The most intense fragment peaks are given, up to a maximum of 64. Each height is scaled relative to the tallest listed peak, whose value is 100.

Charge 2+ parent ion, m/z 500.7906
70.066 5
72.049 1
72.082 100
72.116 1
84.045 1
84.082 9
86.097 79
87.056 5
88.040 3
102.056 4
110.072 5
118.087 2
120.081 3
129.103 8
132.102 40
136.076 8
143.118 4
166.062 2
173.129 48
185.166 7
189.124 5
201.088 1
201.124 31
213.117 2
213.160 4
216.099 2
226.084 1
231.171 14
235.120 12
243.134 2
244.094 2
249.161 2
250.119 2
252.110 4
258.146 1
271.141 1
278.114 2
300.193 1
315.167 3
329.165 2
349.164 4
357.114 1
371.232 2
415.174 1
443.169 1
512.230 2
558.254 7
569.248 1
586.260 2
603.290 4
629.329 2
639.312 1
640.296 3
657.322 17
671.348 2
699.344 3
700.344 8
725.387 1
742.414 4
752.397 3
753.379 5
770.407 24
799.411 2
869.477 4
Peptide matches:
* KEENGVLVL | 99%
Mods: none
Theoretical neutral mass: 999.5601 Da
Explained intensity: 63%
Cleavages seen: 5 of 8
Source protein: Protein disulfide-isomerase A4 (PDIA4, P13667)
Species: Homo sapiens
Precursor neutral mass: 999.567 Da
Order not shown by the fragments: K1-E2, E3-G5
What each peak is:
132.10	y1
231.17	y2
258.15	b2
558.25	b5
657.32	b6
329.17	b6^2
770.41	b7
869.48	b8
213.16	y2-18
639.31	b6-18
640.30	b6-17
752.40	b7-18
753.38	b7-17
629.33	a6
742.41	a7
216.10	int(EN-28)
226.08	int(EN-18)
244.09	int(EN)
271.14	int(NGV)
72.08	immonium V
84.05	immonium E-18
84.08	immonium K-17
86.10	immonium L/I
87.06	immonium N
102.06	immonium E
Probably mixed in: SLVPHNYGL, 2+, precursor 500.27. Ions: y2 189.12, b2 201.12, b3 300.19, y5 603.29, y6 700.34, y7 799.41

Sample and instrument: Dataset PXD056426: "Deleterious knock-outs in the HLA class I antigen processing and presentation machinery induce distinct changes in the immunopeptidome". Sampled organism(s): Homo sapiens. Sample conditions: strain: HAP1; material: cultured cells; extract: HLA class I immunopeptides (W6/32 immunoprecipitation). A protease was not used on the sample before the peptides were measured. Fragmentation was carried out by HCD, with Q Exactive HF as the instrument.